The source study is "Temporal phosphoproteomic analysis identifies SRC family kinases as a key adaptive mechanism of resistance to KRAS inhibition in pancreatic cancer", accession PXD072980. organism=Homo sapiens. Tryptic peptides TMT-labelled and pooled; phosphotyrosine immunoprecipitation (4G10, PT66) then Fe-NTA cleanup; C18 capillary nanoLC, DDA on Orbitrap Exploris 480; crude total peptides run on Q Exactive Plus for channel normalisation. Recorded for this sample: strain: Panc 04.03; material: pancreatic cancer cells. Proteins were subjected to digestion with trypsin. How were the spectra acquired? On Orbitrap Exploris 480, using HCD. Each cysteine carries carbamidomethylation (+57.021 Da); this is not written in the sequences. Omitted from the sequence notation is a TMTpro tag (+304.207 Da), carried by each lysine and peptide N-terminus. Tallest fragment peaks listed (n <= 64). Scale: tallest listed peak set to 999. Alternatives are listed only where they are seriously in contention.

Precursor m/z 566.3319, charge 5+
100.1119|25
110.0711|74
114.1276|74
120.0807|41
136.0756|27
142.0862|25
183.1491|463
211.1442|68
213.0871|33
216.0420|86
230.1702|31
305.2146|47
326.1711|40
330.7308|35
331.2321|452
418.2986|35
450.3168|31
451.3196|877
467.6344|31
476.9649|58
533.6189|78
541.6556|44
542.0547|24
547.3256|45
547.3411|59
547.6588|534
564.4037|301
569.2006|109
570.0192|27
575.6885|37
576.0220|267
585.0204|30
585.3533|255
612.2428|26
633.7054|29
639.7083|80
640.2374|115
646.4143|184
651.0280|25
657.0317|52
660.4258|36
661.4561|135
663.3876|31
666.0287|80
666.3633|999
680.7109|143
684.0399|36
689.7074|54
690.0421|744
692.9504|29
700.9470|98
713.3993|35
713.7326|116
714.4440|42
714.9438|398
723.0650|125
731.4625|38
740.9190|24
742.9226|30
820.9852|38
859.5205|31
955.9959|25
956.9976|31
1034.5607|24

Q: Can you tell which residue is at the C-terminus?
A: Lysine (K)

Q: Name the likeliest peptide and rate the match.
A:
1. IEIAQKHPDIY[Phospho]AVPIK | secure

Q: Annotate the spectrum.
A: 110.0711 is imm(H), 136.0756 is imm(Y), 183.1491 is int PI-CO, 211.1442 is int PI, 213.0871 is int PD, 216.0420 is imm(Y(ph)), 305.2146 is tag ion, 326.1711 is int PDI, 331.2321 is y3++, 418.2986 is b1, 451.3196 is y1, 476.9649 is b7+++, 547.3411 is b2, 547.6588 is b9+++, 564.4037 is y2, 569.2006 is int PDIY[Phospho], 585.3533 is b10+++, 640.2374 is int PDIY[Phospho]A, 646.4143 is b6++, 660.4258 is b3, 661.4561 is y3, 666.3633 is b11+++, 690.0421 is b12+++, 714.9438 is b7++, 723.0650 is b13+++, 731.4625 is b4, 820.9852 is b9++, 859.5205 is b5, 1034.5607 is b12++

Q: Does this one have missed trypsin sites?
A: Yes; the enzyme missed 1, after K6.